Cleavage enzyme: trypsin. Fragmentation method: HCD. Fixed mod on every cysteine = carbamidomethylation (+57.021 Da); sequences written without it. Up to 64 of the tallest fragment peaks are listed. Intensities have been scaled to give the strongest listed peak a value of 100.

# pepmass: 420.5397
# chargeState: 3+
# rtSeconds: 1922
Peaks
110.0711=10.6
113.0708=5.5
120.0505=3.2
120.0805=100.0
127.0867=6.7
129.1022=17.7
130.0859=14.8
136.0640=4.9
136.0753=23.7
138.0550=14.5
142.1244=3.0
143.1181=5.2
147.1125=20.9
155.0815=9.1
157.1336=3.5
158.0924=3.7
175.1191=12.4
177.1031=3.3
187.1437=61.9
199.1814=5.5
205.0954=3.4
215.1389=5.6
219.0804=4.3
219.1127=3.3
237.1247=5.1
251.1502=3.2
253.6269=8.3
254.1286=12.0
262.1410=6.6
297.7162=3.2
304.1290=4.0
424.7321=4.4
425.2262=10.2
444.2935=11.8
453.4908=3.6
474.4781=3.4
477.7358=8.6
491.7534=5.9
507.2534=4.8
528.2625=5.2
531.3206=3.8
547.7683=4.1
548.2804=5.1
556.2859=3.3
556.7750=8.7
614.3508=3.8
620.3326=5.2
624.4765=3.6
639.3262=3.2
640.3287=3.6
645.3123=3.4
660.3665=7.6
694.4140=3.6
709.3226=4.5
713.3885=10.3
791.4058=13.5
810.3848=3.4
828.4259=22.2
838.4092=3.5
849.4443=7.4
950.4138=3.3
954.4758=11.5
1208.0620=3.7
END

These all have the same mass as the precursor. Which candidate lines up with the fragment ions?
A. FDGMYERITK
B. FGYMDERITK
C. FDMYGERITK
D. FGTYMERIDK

D, peptide FGTYMERIDK.

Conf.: 99%
Annotated peaks: 120.08 = imm F, 129.10 = y1-H2O, 130.09 = y1-NH3, 136.08 = imm Y, 147.11 = y1, 177.10 = a2, 205.10 = b2, 262.14 = y2, 477.74 = y7²⁺, 528.26 = y8²⁺, 531.32 = y4, 547.77 = y9-H2O²⁺, 556.78 = y9²⁺, 660.37 = y5, 791.41 = y6, 954.48 = y7